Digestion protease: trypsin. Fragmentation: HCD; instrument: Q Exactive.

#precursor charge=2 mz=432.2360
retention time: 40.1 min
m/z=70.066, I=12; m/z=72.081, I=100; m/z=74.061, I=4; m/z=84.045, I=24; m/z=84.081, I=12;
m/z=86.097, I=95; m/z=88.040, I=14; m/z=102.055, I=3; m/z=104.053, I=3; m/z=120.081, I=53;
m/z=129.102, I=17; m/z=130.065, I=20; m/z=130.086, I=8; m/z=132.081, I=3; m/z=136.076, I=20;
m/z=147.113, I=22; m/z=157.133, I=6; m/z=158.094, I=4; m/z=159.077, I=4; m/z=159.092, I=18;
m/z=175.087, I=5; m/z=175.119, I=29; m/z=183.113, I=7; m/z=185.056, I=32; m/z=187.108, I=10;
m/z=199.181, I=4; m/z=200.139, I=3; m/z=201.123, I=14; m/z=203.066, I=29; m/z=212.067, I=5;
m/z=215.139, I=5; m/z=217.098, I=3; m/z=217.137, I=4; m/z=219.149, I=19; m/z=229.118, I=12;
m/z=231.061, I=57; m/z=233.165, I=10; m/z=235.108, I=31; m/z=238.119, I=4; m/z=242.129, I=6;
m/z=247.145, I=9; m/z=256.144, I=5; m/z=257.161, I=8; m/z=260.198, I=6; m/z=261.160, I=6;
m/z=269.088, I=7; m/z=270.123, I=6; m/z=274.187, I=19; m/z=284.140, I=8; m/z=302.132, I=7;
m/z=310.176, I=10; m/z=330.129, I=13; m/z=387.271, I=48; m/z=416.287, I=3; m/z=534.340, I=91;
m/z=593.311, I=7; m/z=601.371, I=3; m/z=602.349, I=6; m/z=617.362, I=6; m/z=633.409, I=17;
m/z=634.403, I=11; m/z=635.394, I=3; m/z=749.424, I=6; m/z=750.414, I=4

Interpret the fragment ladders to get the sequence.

Precursor at m/z 432.2360 and 2+, hence neutral mass 862.457 Da.

y series read C-terminus first; origin at water plus a proton (19.018):
y1 175.119: +156.101 = R
y2 274.187: +99.068 = V
y3 387.271: +113.084 = L/I
y4 534.340: +147.069 = F
y5 633.409: +99.069 = V
Last y ion to MH+: 230.06 = a mass that would fit D + D

b ladder, starting at 1.007 for a proton, read from the N-terminus:
b2 231.061: +230.054 = a mass that would fit D + D
b3 330.129: +99.068 = V

Putting the steps together: [230.054 Da]VFLVR. This is not a full sequence. Read L as L or I.

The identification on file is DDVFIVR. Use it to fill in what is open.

The gap of 230.054 is DD, calculated 230.054.
Peptide mass: 862.455 Da (calculated).

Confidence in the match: very strong
Annotation:
* 175.119 = y1
* 274.187 = y2
* 387.271 = y3
* 534.340 = y4
* 633.409 = y5
* 231.061 = b2
* 330.129 = b3
* 158.094 = y1-NH3
* 257.161 = y2-NH3
* 88.040 = a1
* 203.066 = a2
* 302.132 = a3
* 219.149 = internal VF-CO
* 233.165 = internal FI-CO
* 247.145 = internal VF
* 261.160 = internal FI
* 72.081 = imm(V)
* 86.097 = imm(L/I)
* 120.081 = imm(F)